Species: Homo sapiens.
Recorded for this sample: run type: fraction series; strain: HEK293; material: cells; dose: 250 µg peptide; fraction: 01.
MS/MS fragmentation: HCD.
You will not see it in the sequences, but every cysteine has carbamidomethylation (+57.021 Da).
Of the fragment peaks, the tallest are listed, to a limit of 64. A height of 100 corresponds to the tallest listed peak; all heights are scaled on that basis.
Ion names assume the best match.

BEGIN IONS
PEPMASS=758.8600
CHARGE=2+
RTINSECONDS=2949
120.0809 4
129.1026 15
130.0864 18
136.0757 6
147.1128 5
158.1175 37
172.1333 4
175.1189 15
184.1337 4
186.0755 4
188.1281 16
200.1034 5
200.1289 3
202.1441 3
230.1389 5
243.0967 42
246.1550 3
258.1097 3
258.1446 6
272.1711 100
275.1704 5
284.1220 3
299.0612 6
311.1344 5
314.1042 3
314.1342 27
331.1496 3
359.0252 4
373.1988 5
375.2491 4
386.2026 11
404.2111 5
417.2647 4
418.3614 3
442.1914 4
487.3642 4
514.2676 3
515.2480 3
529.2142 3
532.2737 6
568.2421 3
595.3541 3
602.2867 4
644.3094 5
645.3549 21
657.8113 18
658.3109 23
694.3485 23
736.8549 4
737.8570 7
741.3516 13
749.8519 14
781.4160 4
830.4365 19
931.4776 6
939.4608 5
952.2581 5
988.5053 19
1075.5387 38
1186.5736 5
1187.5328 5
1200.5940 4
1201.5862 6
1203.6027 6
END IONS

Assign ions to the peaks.
129.10 → y1-H2O
130.09 → y1-NH3
147.11 → y1
243.10 → b2
258.14 → y2-NH3
275.17 → y2
314.13 → b3
386.20 → y3-H2O
404.21 → y3
442.19 → b4
514.27 → y4-H2O
515.25 → y4-NH3
532.27 → y4
568.24 → b6-H2O
645.35 → y5
749.85 → parent-H2O++
830.44 → y7
931.48 → y8
988.51 → y9
1075.54 → y10
1186.57 → y11-NH3
1203.60 → y11

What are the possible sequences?
[+42.0106]-AEAQSGTGQLQEQK
Certainty: very strong

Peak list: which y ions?
y1, y2, y3, y4, y5, y7, y8, y9, y10 and y11.

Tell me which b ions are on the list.
b2, b3 and b4.